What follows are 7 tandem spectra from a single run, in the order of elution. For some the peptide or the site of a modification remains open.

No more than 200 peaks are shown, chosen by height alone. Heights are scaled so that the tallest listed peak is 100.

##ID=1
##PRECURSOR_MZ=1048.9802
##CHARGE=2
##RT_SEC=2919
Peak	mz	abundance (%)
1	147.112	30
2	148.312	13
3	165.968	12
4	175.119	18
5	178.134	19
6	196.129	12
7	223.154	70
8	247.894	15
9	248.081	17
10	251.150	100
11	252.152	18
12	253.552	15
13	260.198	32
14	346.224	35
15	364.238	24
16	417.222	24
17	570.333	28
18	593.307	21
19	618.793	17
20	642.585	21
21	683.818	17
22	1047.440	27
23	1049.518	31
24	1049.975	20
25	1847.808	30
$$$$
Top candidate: HLINDEC(+57.02)SNEESVFYLK
Posterior probability: 0.90
Modifications: carbamidomethylation on C7 | Bond coverage: 6 of 16
Assignments: b2 at 251.150, a2 at 223.154, b3-H2O at 346.224, y2 at 260.198, y1 at 147.112, y4 at 570.333, b3 at 364.238, b5 at 593.307, b2 M+1 at 252.152

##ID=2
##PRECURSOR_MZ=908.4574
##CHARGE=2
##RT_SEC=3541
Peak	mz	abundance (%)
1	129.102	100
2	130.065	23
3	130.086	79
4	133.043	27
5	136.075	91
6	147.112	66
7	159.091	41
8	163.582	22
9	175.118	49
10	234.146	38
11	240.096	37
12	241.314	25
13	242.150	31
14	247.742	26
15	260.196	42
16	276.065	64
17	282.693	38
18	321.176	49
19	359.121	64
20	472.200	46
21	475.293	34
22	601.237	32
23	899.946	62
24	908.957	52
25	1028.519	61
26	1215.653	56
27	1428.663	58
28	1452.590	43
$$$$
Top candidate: (+42.01)-SNDLEALRQETEQLK
Posterior probability: 0.90
Modifications: acetylation on the N-terminus | Bond coverage: 6 of 14
Assignments: y1-H2O at 129.102, y1-NH3 at 130.086, y1 at 147.112, b3 at 359.121, precursor-NH3++ at 899.946, b12 at 1428.663, y10 at 1215.653, b4 at 472.200, y2 at 260.196, b5 at 601.237

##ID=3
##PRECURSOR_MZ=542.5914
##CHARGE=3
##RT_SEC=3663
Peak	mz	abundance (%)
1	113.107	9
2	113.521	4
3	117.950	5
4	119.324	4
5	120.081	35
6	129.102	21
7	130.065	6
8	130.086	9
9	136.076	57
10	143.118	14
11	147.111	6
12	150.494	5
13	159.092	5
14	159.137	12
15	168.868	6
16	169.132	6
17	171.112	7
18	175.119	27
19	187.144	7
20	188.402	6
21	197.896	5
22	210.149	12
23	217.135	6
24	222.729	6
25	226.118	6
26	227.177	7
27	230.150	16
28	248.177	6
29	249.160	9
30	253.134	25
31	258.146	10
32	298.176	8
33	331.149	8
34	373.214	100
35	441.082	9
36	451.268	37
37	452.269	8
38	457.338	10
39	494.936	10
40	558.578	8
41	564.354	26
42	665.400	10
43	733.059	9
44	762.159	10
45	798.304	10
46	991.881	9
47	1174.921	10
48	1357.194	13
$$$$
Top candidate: DGPHFEDYTLYLR
Posterior probability: 0.90
Modifications: none | Bond coverage: 5 of 12
Assignments: immonium Y at 136.076, y3 at 451.268, immonium F at 120.081, y1 at 175.119, y4 at 564.354, b7 at 798.304, y5 at 665.400, y3 M+1 at 452.269

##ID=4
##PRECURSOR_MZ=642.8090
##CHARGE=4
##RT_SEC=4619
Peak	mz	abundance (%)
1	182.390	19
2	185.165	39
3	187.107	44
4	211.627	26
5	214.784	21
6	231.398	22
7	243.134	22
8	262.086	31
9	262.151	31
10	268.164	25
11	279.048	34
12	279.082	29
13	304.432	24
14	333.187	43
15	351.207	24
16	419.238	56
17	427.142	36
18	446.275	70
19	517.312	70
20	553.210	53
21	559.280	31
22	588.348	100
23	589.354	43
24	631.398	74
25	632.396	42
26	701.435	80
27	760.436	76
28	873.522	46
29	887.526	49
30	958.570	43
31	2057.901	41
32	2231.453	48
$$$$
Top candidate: TC(+57.02)YQQVADENC(+57.02)LQASVIAALASR
Posterior probability: 0.90
Modifications: carbamidomethylation on C2 and carbamidomethylation on C11 | Bond coverage: 10 of 22
Assignments: y6 at 588.348, y7 at 701.435, y5 at 517.312, y4 at 446.275, b4 at 553.210, y9 at 887.526, internal-SV at 187.107, y6 M+1 at 589.354, y10 at 958.570, y3 at 333.187, y2 at 262.151, b2 at 262.086

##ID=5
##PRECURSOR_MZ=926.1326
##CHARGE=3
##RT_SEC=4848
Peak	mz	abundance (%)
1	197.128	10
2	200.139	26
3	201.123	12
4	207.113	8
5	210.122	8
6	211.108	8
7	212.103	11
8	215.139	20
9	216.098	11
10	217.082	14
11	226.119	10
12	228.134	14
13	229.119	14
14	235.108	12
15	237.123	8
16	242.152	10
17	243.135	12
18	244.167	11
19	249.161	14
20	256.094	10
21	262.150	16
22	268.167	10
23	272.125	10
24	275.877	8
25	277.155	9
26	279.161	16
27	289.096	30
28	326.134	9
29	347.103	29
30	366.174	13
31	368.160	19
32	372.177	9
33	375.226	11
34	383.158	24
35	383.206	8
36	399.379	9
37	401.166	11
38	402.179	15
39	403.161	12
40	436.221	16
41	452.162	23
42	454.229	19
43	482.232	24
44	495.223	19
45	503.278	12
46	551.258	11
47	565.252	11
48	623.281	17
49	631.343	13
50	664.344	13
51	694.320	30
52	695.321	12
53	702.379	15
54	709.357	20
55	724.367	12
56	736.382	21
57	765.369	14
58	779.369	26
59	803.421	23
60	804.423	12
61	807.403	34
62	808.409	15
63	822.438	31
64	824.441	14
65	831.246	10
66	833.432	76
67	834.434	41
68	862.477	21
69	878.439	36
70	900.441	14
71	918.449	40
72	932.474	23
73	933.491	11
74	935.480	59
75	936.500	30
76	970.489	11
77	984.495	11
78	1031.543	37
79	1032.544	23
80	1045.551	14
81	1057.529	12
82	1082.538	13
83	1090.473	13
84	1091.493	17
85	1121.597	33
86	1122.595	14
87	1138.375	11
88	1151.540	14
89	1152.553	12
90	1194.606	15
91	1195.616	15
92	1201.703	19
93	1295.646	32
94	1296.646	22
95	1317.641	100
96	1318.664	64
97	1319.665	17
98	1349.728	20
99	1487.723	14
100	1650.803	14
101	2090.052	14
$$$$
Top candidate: DLHEQALQFSQALTYLDTAQQEVK
Posterior probability: 0.99
Modifications: none | Bond coverage: 16 of 23
Assignments: y8 at 918.449, y9 at 1031.543, b7 at 807.403, y11 at 1295.646, b6 at 694.320, y9 M+1 at 1032.544, y7 at 803.421, y11 M+1 at 1296.646, b4 at 495.223, b5 at 623.281, y10 at 1194.606, b7 M+1 at 808.409, y10 M+1 at 1195.616, y6 at 702.379, y8-H2O at 900.441, b2 at 229.119, b10-H2O at 1151.540, b3 at 366.174, y5 at 631.343, b9 at 1082.538, y4 at 503.278, y7 M+1 at 804.423, b10-H2O M+1 at 1152.553, b6 M+1 at 695.321, a2 at 201.123, y3 at 375.226, b2-H2O at 211.108

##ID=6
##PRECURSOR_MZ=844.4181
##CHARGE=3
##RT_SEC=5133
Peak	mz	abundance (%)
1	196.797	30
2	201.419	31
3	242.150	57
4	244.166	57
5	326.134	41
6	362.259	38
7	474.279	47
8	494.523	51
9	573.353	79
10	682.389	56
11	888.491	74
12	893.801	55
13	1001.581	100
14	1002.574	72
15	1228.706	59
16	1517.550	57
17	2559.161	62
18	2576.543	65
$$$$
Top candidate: YGIQSFDTEFDQVLDSIVGNRK
Posterior probability: 0.60
Assignments: y9 at 1001.581, y5 at 573.353, y8 at 888.491, y11 at 1228.706, y4 at 474.279

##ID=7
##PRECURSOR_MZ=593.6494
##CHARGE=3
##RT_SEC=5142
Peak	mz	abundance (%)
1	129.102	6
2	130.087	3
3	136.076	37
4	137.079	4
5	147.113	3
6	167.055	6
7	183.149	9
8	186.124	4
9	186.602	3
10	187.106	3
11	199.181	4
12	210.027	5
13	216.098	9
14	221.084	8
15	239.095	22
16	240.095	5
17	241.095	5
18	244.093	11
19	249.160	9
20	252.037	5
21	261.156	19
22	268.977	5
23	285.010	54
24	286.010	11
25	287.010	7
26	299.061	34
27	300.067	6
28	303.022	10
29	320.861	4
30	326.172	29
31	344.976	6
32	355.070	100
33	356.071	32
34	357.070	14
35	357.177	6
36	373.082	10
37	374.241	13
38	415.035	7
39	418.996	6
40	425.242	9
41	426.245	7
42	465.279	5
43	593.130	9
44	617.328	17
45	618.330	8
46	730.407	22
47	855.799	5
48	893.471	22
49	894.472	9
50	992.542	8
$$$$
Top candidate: TNPLDVFVYLNELGGK
Posterior probability: 0.99
Modifications: none | Bond coverage: 8 of 15
Assignments: immonium Y at 136.076, internal-PLD at 326.172, y8 at 893.471, y7 at 730.407, y3 at 261.156, y6 at 617.328, y4 at 374.241, b2 at 216.098, internal-PLDV at 425.242, y8 M+1 at 894.472, y9 at 992.542, y6 M+1 at 618.330, y1-H2O at 129.102, internal-LNE at 357.177, immonium Y M+1 at 137.079, y2-H2O at 186.124, y1-NH3 at 130.087, y1 at 147.113

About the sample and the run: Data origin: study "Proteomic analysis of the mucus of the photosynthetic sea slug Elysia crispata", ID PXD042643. Sample species: Elysia crispata. Recorded for this sample: material: mucus; time: adult. Cleavage enzyme: trypsin. Data were collected with HCD fragmentation on Q Exactive.